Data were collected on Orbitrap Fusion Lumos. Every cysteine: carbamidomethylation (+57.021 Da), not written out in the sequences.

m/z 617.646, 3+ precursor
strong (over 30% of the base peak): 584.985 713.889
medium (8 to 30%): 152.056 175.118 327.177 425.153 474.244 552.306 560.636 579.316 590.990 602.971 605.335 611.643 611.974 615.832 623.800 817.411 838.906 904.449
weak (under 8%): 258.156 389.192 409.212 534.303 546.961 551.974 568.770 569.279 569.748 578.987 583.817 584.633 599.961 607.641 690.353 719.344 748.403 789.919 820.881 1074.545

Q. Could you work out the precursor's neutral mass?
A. The expression (m/z − 1.00728) × 3 evaluates to 1849.916 Da.

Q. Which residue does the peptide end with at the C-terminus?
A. Arginine, symbol R.

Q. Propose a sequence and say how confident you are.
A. TRS(ph)PVRGISPDAGSSKR 99%

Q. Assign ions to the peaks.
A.
175.118	y(1)
534.303	y(5)
605.335	y(6)
817.411	y(8)
409.212	y(8) 2+
904.449	y(9)
1074.545	y(11)
615.832	y(12) 2+
713.889	y(14) 2+
258.156	b(2)
425.153	b(3)
389.192	b(6) 2+
474.244	b(8) 2+
623.800	b(11) 2+
838.906	b(16) 2+
748.403	y(15)-H3PO4 2+
327.177	b(3)-H3PO4
789.919	b(16)-H3PO4 2+
584.985	p-H3PO4 3+
611.643	p-H2O 3+
611.974	p-NH3 3+

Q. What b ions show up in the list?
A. b2, b3, b6, b8, b11 and b16.